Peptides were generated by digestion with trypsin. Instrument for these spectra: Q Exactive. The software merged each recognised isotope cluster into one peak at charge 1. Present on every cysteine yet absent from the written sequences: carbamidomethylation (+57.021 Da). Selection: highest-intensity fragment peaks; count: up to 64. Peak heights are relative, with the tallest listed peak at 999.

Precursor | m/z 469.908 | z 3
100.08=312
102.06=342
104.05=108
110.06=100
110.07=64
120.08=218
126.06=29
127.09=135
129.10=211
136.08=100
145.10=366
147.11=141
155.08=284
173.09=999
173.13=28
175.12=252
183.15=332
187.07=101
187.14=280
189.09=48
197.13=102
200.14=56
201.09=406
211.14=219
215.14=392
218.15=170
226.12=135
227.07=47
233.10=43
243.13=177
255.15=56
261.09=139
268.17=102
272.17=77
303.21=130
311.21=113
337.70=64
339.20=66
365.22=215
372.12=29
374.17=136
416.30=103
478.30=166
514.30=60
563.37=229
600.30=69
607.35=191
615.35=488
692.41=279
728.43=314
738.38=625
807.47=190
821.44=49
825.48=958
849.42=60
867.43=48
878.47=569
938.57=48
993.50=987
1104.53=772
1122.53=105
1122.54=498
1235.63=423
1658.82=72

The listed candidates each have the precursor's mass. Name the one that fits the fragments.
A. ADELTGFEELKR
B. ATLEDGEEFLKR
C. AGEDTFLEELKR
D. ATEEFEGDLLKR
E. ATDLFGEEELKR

Chosen: B (ATLEDGEEFLKR).

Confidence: firm, 99%
Marked peaks: 102.06 immonium E | 120.08 immonium F | 145.10 a2 | 155.08 b2-18 | 173.09 b2 | 175.12 y1 | 187.07 int(GE) | 187.14 int(TL-28) | 197.13 int(TL-18) | 200.14 y3-17^2+ | 215.14 int(TL) | 243.13 int(LE) | 268.17 b3-18 | 303.21 y2 | 337.70 y5-18^2+ | 416.30 y3 | 563.37 y4 | 692.41 y5 | 821.44 y6 | 878.47 y7 | 993.50 y8 | 1104.53 y9-18 | 1122.54 y9 | 1235.63 y10